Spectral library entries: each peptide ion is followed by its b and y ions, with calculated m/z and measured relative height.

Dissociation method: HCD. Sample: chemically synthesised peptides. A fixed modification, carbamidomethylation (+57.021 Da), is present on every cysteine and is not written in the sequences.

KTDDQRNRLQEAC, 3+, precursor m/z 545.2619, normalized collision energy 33
179.0485 27 y1+
250.0856 6 y2+
460.2038 8 b4+
587.7909 67 y9++
628.3287 2 b10++
645.3044 15 y10++
692.8500 9 b11++
702.8179 23 y11++
728.3686 8 b12++
753.3417 100 y12++
890.4149 1 y7+

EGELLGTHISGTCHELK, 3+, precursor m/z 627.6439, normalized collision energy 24
147.1128 2 y1+
187.0713 2 b2+
260.1969 3 y2+
316.1139 4 b3+
429.1980 3 b4+
542.2820 4 b5+
591.2902 4 y10++
641.8141 5 y11++
670.3248 100 y12++
726.8668 42 y13++
783.4089 18 y14++
844.3982 4 y7+
847.9302 7 y15++
876.4409 9 y16++
931.4302 6 y8+
1044.5143 2 y9+

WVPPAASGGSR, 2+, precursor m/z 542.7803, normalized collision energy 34
175.1190 4 y1+
286.1550 5 b2+
351.6801 46 y8++
376.1939 2 y4+
400.2065 100 y9++
463.2259 5 y5+
534.2631 11 y6+
605.3002 15 y7+
702.3529 37 y8+
799.4057 38 y9+

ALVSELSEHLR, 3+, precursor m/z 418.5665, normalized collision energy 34
175.1190 21 y1+
185.1284 44 b2+
213.1346 4 y3++
284.1969 2 b3+
288.2030 14 y2+
321.1719 12 y5++
377.7140 24 y6++
425.2619 33 y3+
442.2352 6 y7++
485.7513 28 y8++
535.2855 5 y9++
554.3045 23 y4+
641.3365 100 y5+
754.4206 62 y6+
883.4632 24 y7+
970.4952 36 y8+

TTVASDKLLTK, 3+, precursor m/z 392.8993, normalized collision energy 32
147.1128 78 y1+
203.1026 67 b2+
237.6679 2 y4++
248.1605 77 y2+
301.7154 10 y5++
302.1711 3 b3+
359.2289 12 y6++
361.2445 59 y3+
402.7449 68 y7++
438.2635 100 y8++
474.3286 52 y4+
487.7977 22 y9++
538.3215 5 y10++
602.4236 37 y5+
717.4505 29 y6+
804.4825 72 y7+
816.4462 1 b8+
875.5197 80 y8+
974.5881 2 y9+

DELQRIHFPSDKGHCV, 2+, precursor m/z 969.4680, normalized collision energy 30
278.1169 17 y2+
415.1758 42 y3+
472.1973 33 y4+
600.2922 67 y5+
642.3206 25 b5+
755.4046 17 b6+
830.9131 58 b14++
847.4332 17 y14++
892.4636 50 b7+
899.4040 100 y8+
910.9285 33 b15++
911.9545 42 y15++
1039.5320 83 b8+
1046.4724 33 y9+
1183.5312 8 y10+
1338.6437 42 b11+

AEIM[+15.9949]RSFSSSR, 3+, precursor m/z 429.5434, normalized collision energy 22
201.0870 20 b2+
314.1711 1 b3+
349.1830 3 y3+
352.6734 2 b6++
413.7119 4 y7++
426.2076 1 b7++
436.2150 15 y4+
487.2296 22 y8++
543.7717 100 y9++
583.2834 2 y5+
608.2930 19 y10++
704.3396 1 b6+

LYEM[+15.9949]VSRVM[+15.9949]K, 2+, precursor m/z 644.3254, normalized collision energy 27
147.1128 33 y1+
277.1547 50 b2+
294.1482 17 y2+
406.1973 17 b3+
506.2517 100 y8++
553.2327 17 b4+
587.7834 83 y9++
636.3497 50 y5+
735.4182 33 y6+
882.4536 33 y7+
994.5026 33 b8+
1011.4962 83 y8+
1141.5381 17 b9+

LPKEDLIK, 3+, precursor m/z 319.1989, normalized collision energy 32
147.1128 100 y1+
260.1969 32 y2+
292.1579 5 b5++
373.2263 4 y6++
373.2809 18 y3+
421.7527 18 y7++
488.3079 16 y4+
583.3086 35 b5+
617.3505 42 y5+
696.3926 6 b6+
745.4454 52 y6+

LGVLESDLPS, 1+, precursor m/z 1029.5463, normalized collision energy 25
203.1026 9 y2+
270.1812 7 b3+
316.1867 2 y3+
383.2653 7 b4+
512.3079 13 b5+
518.2457 1 y5+
599.3399 6 b6+
647.2883 2 y6+
714.3668 85 b7+
760.3723 2 y7+
827.4509 100 b8+
924.5037 4 b9+

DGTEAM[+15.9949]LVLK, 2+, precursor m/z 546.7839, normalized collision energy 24
147.1128 33 y1+
173.0557 12 b2+
260.1969 41 y2+
274.1034 33 b3+
359.2653 12 y3+
403.1460 6 b4+
410.2359 4 y7++
460.7597 43 y8++
472.3493 11 y4+
474.1831 3 b5+
489.2704 2 y9++
619.3848 28 y5+
621.2184 3 b6+
690.4219 100 y6+
734.3026 6 b7+
819.4645 85 y7+
833.3710 8 b8+
920.5121 9 y8+
946.4550 6 b9+